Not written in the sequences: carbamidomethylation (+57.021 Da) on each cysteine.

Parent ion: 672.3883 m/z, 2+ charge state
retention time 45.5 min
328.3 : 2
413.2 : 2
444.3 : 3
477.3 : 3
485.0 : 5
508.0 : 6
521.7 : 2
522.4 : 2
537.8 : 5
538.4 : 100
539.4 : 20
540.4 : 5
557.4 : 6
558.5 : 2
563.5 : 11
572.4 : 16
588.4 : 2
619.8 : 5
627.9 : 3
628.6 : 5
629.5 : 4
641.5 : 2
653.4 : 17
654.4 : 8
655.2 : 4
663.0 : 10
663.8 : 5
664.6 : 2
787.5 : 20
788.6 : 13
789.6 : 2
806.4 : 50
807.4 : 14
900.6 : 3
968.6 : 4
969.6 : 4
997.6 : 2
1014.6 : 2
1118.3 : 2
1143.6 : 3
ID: TVENIK(+6.02)DPLFR(+6.02)
Confidence: 99%
PTMs: a heavy SILAC label on K6 and a heavy SILAC label on R11 | Calculated mass: 1342.7648 Da | Precursor error: -2.0 ppm | Explained intensity: 79% | Protein's organism: Mus musculus | Measured neutral mass: 1342.762 Da | Residues whose order the peaks leave open: T1-V2, P8-L9, F10-R11
Matched peaks: 328.3 (y2), 444.3 (b4), 508.0 (y8++), 538.4 (y4), 539.4 (y4 13C), 557.4 (b5), 558.5 (b5 13C), 563.5 (y9-H2O++), 572.4 (y9++), 653.4 (y5), 654.4 (y5 13C), 787.5 (y6), 788.6 (y6 13C), 806.4 (b7), 807.4 (b7 13C), 900.6 (y7), 997.6 (y8-NH3), 1014.6 (y8), 1143.6 (y9)

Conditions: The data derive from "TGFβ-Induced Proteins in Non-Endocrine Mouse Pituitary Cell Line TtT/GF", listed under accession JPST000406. Organism: Mus musculus. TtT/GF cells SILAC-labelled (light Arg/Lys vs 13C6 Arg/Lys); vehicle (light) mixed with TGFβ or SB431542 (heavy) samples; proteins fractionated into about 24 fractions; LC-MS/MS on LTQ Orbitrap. Experimental condition: strain: TtT/GF; material: cultured cells; silac mix: vehicle (light) and TGFβ (heavy); fraction: fraction 10. Digest: trypsin. Spectra from LTQ Orbitrap. MS2 resolution: low (0.5 m/z tolerance).